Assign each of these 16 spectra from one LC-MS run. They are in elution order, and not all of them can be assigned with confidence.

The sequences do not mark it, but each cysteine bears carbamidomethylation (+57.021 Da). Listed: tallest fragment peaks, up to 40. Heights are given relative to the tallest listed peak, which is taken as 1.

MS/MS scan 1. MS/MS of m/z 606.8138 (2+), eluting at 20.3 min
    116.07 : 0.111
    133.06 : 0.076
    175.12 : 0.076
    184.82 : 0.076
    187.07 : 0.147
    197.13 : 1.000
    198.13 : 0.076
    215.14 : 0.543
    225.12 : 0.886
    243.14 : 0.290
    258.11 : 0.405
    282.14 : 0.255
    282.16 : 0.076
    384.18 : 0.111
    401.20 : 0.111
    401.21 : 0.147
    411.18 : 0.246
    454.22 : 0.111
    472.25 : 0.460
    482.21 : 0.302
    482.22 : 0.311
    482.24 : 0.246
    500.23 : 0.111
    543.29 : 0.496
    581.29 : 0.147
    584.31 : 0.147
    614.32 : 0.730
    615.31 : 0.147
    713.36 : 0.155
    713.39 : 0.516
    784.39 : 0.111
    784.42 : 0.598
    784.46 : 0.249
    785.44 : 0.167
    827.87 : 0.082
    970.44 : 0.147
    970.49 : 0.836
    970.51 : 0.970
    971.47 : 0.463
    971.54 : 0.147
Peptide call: unknown
Observed mass: 1211.613 Da

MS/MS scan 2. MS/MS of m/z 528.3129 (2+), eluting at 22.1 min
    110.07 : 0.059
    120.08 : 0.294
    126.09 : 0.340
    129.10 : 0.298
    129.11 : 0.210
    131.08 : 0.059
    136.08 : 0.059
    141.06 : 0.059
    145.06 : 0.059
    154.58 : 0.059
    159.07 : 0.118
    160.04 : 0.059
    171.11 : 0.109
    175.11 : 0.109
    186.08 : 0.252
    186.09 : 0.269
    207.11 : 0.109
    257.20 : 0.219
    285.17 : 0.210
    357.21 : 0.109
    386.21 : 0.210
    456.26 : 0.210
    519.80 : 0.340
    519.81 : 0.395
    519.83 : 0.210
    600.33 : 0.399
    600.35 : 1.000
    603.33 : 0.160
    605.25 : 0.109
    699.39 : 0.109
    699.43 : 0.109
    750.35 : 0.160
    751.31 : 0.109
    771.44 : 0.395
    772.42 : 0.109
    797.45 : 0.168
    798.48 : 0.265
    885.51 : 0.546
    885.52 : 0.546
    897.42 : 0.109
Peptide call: (ac)-KSVVPIASGR (90%)
Formula: C46H82N14O14 | Calculated mass: 1054.6135 Da | Intensity explained: 32% | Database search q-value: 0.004 | Observed mass: 1054.611 Da
Peak labels: b1 171.11; y1 175.11; b3 357.21; b4 456.26; precursor-17^2 519.80; y6 600.35; y7 699.43; y8 798.48; y9 885.51

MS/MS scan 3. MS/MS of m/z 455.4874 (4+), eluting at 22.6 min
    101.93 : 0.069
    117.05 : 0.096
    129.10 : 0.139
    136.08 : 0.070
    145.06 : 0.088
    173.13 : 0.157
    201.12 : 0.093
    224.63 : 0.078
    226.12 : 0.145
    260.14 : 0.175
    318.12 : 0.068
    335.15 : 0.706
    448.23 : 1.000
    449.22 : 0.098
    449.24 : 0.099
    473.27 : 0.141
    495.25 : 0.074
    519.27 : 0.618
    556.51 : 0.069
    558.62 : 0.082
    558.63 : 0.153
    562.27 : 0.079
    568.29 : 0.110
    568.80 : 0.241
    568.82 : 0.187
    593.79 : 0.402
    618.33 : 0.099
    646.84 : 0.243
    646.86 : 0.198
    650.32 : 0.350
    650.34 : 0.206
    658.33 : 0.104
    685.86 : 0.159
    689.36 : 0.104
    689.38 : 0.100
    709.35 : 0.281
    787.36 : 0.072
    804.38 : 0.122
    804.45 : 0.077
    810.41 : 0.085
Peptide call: GSVGEKNDKVN(deam)GLALCR via the M+1 peak (70%)
Observed mass: 1817.920 Da (M+1 peak)
Peak labels: b2 145.06; y3^2 224.63; b3-18 226.12; y4^2 260.14; y2-17 318.12; y2 335.15; y3 448.23; b9-18^2 449.22; y3 iso1 449.24; b15^3 495.25; y4 519.27; y15^3 558.63; b12^2 593.79; b13^2 650.32; b14^2 685.86; y6 689.38; b8 787.36; y7 804.38

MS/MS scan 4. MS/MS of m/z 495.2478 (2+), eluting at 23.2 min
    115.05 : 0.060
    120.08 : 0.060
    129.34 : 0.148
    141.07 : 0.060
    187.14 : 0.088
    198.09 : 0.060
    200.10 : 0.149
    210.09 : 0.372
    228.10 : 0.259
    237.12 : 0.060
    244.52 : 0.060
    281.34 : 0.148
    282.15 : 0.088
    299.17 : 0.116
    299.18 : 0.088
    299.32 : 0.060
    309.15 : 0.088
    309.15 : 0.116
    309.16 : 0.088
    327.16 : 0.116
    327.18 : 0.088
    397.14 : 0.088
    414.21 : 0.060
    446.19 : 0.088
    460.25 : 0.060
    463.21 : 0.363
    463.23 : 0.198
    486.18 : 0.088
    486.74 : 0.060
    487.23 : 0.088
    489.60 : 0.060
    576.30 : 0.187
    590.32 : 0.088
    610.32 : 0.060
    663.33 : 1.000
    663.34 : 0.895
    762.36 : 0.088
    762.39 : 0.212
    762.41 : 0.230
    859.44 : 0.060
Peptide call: (+26)-NSVSLGCAR (90%)
Calculated mass: 988.4760 Da | Intensity explained: 48% | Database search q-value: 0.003 | Observed mass: 988.481 Da
Peak labels: a2 200.10; b2-18 210.09; b2 228.10; a3 299.18; b3-18 309.15; b3 327.16; b4 414.21; y4-17 446.19; y4 463.21; precursor-17^2 486.74; y5 576.30; y6 663.33; y7 762.39

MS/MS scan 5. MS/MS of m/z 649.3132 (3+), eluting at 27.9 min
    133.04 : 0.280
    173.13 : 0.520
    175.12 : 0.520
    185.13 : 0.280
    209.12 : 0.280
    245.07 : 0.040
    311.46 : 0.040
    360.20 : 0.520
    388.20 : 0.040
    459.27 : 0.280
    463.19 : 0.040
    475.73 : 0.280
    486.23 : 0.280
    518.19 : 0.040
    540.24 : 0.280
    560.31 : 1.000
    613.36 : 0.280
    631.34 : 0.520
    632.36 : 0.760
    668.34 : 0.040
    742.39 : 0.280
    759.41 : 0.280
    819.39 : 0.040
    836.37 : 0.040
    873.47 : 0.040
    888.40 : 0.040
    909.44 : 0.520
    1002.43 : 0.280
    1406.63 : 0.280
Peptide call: AINGALECDGANQATVNAR via the M+1 peak (85%) / AIN(deam)GALECDGANQATVNAR (5%)
The extra dalton could be deamidation or an isotope peak.
Formula: C77H129N27O30S | Calculated mass: 1943.9119 Da | Intensity explained: 50% | Observed mass: 1944.918 Da (M+1 peak)
Peak labels for the leading candidate: y1 175.12; b2 185.13; y3 360.20; y4 459.27; internal LECD 518.19; y5 560.31; y6-18 613.36; y6 631.34; y7-17 742.39; y7 759.41; y8 873.47

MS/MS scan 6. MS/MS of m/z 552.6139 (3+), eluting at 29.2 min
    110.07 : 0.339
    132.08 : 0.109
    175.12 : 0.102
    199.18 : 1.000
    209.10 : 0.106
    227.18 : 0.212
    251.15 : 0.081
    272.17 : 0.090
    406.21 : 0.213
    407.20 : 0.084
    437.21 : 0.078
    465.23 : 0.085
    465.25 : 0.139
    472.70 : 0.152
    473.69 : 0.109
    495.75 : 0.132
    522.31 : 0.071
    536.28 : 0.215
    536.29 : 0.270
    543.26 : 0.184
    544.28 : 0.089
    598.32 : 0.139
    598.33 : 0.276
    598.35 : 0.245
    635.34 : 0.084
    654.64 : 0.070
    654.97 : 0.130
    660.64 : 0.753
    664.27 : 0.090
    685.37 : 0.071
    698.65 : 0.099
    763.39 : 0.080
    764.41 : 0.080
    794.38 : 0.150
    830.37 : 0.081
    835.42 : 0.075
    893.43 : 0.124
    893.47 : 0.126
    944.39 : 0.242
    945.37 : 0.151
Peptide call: NCGQPAQTLYHIPR via the M+1 peak (85%)
Formula: C71H111N23O21S | Calculated mass: 1653.8046 Da | Intensity explained: 13% | Observed mass: 1654.820 Da (M+1 peak)
Peak labels: immonium H 110.07; y1 175.12; y2 272.17; y4 522.31; y10^2 598.33

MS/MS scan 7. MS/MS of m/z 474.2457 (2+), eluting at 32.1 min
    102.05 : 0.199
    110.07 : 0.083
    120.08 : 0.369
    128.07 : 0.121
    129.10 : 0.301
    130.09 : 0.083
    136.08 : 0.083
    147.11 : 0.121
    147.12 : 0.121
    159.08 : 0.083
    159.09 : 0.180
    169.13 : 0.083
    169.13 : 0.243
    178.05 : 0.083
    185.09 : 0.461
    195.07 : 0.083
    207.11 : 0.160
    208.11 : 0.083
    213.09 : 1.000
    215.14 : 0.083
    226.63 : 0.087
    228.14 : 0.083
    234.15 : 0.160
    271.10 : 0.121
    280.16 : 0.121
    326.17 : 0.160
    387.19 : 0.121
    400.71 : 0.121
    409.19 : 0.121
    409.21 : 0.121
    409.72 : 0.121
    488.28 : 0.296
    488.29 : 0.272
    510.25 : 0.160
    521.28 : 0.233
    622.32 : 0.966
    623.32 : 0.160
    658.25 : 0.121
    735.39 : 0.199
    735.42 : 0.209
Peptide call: (+26)-EGLTTWSK (90%)
Calculated mass: 946.4760 Da | Intensity explained: 60% | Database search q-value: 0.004 | Observed mass: 946.477 Da
Peak labels: immonium E 102.05; a1 128.07; y1-18 129.10; y1-17 130.09; y1 147.11; immonium W 159.09; a2 185.09; b2-18 195.07; b2 213.09; internal LT 215.14; y2 234.15; b3 326.17; b4-18 409.21; b5-18 510.25; y4 521.28; y5 622.32; y5 iso1 623.32; y6 735.42

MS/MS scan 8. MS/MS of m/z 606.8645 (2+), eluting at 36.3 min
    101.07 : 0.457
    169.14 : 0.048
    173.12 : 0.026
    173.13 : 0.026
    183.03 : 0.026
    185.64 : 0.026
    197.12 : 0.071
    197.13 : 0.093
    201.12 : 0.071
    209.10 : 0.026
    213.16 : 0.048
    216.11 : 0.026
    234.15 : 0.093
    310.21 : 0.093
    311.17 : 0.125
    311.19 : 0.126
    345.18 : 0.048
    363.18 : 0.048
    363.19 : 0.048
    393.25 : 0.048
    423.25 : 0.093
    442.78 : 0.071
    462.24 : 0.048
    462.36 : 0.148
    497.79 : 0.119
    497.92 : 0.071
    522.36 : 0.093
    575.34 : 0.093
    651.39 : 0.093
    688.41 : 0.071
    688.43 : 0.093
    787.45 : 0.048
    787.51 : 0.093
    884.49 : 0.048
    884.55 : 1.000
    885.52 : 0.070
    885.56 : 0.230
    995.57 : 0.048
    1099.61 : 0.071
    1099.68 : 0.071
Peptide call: ISQPVLLVESK (99%)
Formula: C55H97N13O17 | Calculated mass: 1211.7125 Da | Intensity explained: 70% | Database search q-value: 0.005 | Observed mass: 1211.714 Da
Peak labels: immonium Q 101.07; a2 173.13; internal PV 197.13; b2 201.12; internal VL 213.16; y2 234.15; b3-18 311.17; y3-18 345.18; y3 363.18; y8^2 442.78; y4 462.24; y9-18^2 497.79; internal PVLLV 522.36; y5 575.34; y6 688.43; y7 787.51; y8 884.55; y8 iso1 885.56; y9-17 995.57; y10 1099.61

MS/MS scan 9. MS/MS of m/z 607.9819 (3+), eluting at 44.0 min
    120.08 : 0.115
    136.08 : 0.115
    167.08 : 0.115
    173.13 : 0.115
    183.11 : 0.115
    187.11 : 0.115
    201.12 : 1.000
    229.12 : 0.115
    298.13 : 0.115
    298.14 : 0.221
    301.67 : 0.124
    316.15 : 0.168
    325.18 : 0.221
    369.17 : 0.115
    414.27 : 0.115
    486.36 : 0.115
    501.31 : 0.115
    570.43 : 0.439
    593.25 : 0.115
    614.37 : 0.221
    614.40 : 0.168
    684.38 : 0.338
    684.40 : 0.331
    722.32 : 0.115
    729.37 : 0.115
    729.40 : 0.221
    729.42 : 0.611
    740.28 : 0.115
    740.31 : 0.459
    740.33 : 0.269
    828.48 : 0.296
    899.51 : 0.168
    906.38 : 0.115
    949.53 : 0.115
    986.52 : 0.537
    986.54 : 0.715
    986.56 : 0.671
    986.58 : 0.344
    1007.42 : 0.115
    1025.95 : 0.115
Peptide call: (ac)-SRFCFPSTLNPNLVK (35%)
Observed mass: 1820.924 Da
Peak labels: b4 593.25; y6 684.40; b5-18 722.32; b5 740.31; b7-18 906.38; b8-18 1007.42

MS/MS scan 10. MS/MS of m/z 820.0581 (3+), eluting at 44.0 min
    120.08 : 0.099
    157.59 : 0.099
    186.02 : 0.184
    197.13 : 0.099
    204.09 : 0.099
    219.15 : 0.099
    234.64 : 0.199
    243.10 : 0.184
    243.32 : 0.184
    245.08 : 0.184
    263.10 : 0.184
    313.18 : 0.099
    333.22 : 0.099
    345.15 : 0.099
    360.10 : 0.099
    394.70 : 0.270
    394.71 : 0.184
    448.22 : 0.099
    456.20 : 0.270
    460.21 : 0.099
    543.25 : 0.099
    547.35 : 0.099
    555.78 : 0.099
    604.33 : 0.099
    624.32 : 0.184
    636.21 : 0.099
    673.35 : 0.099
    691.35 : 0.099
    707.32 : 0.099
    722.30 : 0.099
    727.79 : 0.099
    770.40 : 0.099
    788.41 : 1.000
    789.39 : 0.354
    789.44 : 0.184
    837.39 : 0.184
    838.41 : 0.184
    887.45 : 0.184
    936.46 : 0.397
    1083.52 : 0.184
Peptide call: NAGFPHNVVFDEDEVPSGVDVSK (90%)
Formula: C108H160N28O38 | Calculated mass: 2457.1448 Da | Intensity explained: 45% | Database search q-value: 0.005 | Observed mass: 2457.152 Da
Peak labels: immonium F 120.08; internal NVV 313.18; y3 333.22; internal DED 360.10; y8^2 394.71; y4 448.22; b9-17^2 460.21; y6 604.33; y7-18 673.35; y7 691.35; y8-18 770.40; y8 788.41; b8 837.39; b8 iso1 838.41; b9 936.46; b10 1083.52

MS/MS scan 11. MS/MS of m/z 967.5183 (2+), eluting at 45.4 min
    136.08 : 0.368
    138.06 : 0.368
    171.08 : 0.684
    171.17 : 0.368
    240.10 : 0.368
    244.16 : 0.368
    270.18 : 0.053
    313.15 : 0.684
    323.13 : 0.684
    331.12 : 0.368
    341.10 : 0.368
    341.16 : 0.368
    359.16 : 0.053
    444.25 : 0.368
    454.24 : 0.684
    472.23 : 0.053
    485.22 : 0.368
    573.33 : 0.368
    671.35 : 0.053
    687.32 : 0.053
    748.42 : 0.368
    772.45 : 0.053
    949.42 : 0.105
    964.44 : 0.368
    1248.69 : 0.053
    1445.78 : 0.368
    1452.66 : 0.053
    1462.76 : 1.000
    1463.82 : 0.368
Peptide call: (+26)-SGSTIGTGNYVVTVGLGTPK (35%)
Observed mass: 1933.022 Da
Peak labels: immonium Y 136.08; b2 171.08; b3-18 240.10; y2 244.16; internal VGL 270.18; b4 359.16; b5-18 454.24; b5 472.23; b8 687.32; y8 772.45; b10 964.44; y15-17 1445.78; y15 1462.76

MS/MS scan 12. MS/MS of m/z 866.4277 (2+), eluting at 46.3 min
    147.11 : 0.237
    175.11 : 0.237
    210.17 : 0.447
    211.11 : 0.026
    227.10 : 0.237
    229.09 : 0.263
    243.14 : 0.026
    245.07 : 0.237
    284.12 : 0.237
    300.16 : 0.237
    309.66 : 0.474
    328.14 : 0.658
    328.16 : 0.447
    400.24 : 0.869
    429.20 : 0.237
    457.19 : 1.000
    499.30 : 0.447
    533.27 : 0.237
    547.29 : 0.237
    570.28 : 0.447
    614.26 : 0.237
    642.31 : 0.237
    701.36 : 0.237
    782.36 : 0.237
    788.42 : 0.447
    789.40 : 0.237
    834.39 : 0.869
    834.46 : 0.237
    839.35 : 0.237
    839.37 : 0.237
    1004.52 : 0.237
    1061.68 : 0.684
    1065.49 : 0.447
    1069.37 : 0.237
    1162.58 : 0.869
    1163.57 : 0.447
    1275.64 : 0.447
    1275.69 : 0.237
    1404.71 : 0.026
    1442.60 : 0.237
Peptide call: (+26)-DSVEITGGLGYDVPAGR (90%)
Calculated mass: 1730.8475 Da | Intensity explained: 50% | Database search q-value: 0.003 | Observed mass: 1730.841 Da
Peak labels: y1 175.11; b2 229.09; internal EI 243.14; a3 300.16; b3 328.14; y4 400.24; a4 429.20; b4 457.19; y5 499.30; b5 570.28; y8 834.39; y10 1004.52; y12 1162.58; y12 iso1 1163.57; y13 1275.69; y14 1404.71

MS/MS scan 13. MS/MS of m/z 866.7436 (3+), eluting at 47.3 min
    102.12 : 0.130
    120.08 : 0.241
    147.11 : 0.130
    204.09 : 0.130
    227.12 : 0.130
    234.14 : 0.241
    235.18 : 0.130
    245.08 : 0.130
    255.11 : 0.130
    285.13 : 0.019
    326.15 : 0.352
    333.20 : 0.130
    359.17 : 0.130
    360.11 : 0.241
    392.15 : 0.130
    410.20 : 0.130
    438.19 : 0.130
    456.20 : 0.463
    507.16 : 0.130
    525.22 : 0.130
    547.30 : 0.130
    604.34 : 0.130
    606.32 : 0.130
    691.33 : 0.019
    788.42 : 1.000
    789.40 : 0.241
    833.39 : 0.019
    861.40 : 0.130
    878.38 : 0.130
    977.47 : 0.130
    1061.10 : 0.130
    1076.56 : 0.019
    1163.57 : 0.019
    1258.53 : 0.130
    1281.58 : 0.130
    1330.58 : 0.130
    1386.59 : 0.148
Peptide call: (+26)-NNAGFPHNVVFDEDEVPSGVDVSK (40%)
Observed mass: 2597.209 Da
Peak labels: y1 147.11; a2 227.12; y2 234.14; internal DE 245.08; b2 255.11; b3 326.15; y3 333.20; internal DED 360.11; internal FDE 392.15; y5 547.30; y6 604.34; y8 788.42; b8-17 861.40; b8 878.38; b9 977.47; b10 1076.56; y22-18^2 1163.57

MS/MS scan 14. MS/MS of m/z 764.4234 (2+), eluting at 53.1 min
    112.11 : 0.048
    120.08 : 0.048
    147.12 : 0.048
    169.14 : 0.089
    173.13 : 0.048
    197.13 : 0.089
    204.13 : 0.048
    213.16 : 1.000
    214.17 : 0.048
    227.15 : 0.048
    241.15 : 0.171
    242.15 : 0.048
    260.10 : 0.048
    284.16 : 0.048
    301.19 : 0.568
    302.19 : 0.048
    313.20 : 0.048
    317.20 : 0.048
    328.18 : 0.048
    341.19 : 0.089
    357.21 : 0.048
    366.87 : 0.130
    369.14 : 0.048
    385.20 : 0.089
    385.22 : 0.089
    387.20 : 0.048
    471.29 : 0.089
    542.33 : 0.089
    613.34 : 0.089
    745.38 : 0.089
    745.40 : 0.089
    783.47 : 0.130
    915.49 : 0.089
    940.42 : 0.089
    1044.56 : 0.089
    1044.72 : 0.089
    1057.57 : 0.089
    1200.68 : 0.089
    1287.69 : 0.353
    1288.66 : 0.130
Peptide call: (+26)-TISGVNFGLAAGLPGK (75%)
Observed mass: 1526.832 Da
Peak labels: immonium F 120.08; y1 147.12; y2 204.13; a2 213.16; b2 241.15; internal GLA 242.15; y3-17 284.16; y3 301.19; b3 328.18; a4 357.21; b4 385.22; y5 471.29; y6 542.33; b7 745.40; y9 783.47; b9 915.49; y11 1044.56; b11 1057.57; y13 1200.68; y14 1287.69

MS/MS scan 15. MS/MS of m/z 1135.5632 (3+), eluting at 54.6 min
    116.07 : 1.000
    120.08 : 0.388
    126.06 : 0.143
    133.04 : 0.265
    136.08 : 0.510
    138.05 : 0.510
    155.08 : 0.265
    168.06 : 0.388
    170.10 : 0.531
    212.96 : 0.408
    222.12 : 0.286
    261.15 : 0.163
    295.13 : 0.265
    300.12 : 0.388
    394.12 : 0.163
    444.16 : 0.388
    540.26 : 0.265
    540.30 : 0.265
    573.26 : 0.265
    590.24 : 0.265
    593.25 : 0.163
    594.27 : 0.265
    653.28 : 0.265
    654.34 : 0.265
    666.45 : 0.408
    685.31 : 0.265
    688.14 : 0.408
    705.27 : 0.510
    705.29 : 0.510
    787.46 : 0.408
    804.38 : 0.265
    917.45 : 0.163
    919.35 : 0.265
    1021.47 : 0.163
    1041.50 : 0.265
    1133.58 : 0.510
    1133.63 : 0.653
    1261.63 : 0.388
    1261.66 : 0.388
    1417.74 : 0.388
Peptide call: SYISSDPNPMATIAPGGTQVGVQPSPVVASFSSR (60%)
Observed mass: 3403.668 Da
Peak labels: immonium F 120.08; immonium Y 136.08; b6 653.28; y6 654.34; y11 1133.58; y12 1261.66; y14 1417.74

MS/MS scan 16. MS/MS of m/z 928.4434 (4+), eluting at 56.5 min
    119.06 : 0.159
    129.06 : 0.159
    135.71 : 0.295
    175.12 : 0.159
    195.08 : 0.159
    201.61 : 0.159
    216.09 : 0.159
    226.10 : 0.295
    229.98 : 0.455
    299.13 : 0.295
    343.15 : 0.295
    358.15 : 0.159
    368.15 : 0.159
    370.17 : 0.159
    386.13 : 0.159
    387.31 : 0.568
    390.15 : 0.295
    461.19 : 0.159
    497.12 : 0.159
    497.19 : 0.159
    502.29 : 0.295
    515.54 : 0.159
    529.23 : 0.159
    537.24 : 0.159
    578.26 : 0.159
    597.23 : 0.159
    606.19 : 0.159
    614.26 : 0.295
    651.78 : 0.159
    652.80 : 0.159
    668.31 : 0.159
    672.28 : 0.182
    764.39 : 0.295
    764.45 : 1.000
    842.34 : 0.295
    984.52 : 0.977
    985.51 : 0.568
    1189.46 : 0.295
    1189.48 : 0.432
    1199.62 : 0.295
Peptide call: TQCPQGSTNTNLVVPMN(deam)PSSPSITDVGYYVDVLR (35%) / TQCPQGSTNTNLVVPMNPSSPSITDVGYYVDVLR via the M+1 peak (10%) / TQCPQGSTNTN(deam)LVVPMNPSSPSITDVGYYVDVLR (5%) / TQCPQGSTN(deam)TNLVVPMNPSSPSITDVGYYVDVLR (5%)
The extra dalton could be deamidation or an isotope peak.
Observed mass: 3709.744 Da
Peak labels for the leading candidate: y1 175.12; internal PQGS 370.17; b3 390.15; y4 502.29; b5-18 597.23; b6 672.28; y6 764.45; b8-18 842.34; y8 984.52; y8 iso1 985.51; b11 1189.48

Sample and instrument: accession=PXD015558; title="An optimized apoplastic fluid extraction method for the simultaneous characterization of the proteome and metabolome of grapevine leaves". In terms of species, the sample is from Vitis vinifera. The study optimises a vacuum-infiltration-centrifugation method to extract apoplastic fluid from grapevine leaves for simultaneous proteome and metabolome profiling. Two cultivars, Trincadeira and Regent, were sampled from clonal plants. Proteins were fractionated by 1D gel and digested in-gel. The sample: material: leaf apoplastic fluid; extract: apoplastic proteins, methanol/ammonium acetate precipitated, in-gel trypsin digest. The digestion used trypsin. For these measurements the instrument was TripleTOF 6600.